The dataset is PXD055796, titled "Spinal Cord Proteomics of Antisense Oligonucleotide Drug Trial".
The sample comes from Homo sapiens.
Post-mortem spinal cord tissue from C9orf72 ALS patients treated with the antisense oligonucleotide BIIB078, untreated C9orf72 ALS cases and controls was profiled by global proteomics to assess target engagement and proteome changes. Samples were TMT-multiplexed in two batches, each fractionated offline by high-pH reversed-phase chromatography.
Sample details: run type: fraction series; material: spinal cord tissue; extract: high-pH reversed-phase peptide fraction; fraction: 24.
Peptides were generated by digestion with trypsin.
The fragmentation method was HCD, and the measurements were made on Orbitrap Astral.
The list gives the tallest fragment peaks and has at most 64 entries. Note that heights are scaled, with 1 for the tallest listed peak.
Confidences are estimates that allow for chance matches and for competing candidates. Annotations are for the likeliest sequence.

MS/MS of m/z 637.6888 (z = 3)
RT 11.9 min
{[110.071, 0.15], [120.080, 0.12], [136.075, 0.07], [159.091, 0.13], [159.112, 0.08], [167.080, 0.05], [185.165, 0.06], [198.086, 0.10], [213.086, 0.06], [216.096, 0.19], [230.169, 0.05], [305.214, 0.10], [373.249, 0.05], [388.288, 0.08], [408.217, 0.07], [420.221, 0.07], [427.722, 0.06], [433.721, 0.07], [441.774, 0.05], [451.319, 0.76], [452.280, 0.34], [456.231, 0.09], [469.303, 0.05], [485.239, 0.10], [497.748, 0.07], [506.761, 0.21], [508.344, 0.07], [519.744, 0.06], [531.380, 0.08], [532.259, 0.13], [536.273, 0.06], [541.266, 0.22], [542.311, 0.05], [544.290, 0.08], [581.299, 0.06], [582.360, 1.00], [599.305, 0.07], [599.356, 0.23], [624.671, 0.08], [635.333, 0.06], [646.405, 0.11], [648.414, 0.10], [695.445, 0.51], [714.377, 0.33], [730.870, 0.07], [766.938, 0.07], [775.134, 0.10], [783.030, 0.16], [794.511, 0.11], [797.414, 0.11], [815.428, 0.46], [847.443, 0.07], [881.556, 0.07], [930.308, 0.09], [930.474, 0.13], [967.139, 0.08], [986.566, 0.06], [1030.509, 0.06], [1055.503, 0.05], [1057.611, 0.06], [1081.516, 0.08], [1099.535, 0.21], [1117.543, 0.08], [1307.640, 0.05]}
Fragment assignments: 451.319 y1, 582.360 y2, 695.445 y3, 794.511 y4, 881.556 y5, 452.280 b1, 599.356 b2, 714.377 b3, 815.428 b4, 1030.509 b6, 1117.543 b7, 797.414 b4-H2O, 1099.535 b7-H2O, 198.086 internal-TN-H2O, 216.096 internal-TN, 120.080 Imm-F, 305.214 intact tag
Proposed peptide: (+304.21)-FFDTNTSVLMK(+304.21) (confidence 99%)
Elemental formula: C75[13C]14H141N15[15N]4O24S; Calculated monoisotopic mass: 1910.0469 Da; Explained intensity: 55%; Bonds covered: 9 of 10; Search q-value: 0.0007; Source protein: Cytoskeleton-associated protein 5 (CKAP5, Q14008); Species: Homo sapiens; Observed mass: 1910.045 Da